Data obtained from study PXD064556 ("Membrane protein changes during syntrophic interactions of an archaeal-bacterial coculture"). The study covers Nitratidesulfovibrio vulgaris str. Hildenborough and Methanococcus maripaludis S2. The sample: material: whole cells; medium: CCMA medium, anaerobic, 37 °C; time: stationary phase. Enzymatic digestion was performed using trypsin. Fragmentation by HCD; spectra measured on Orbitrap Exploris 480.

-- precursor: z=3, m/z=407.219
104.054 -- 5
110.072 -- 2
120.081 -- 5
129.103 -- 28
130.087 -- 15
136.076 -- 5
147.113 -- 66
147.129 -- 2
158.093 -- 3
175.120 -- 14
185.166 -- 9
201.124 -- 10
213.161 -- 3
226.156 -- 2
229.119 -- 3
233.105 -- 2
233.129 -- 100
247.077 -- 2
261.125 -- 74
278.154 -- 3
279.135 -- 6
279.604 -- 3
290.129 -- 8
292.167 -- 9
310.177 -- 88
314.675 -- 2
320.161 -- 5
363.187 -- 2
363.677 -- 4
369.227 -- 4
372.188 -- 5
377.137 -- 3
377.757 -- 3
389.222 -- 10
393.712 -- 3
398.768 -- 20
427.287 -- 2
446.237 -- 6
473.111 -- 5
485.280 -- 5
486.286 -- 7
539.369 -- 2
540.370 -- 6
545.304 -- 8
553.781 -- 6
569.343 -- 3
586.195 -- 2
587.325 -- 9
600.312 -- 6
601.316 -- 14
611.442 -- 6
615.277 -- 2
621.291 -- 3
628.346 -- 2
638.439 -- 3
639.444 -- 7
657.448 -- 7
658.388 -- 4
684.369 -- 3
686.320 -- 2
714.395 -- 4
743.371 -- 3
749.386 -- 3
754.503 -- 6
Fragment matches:
- y1, 147.11
- y2, 278.15
- y5, 621.29
- y6, 749.39
- y10++, 553.78
- b4, 372.19
- y1-H2O, 129.10
- y1-NH3, 130.09
- y2-NH3, 261.13
- imm M, 104.05
Leading candidate: LGSNVKEDVMK
Match confidence: 98%
Mods: none
Chemical formula: C51H90N14O18S
Share of listed intensity explained: 31%
Cleavages seen: 6 of 10
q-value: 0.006
From protein: Argininosuccinate lyase (argH, O74026)
Location: 9-19
Organism: Methanococcus maripaludis
Order taken from the database: G2-N4, E7-V9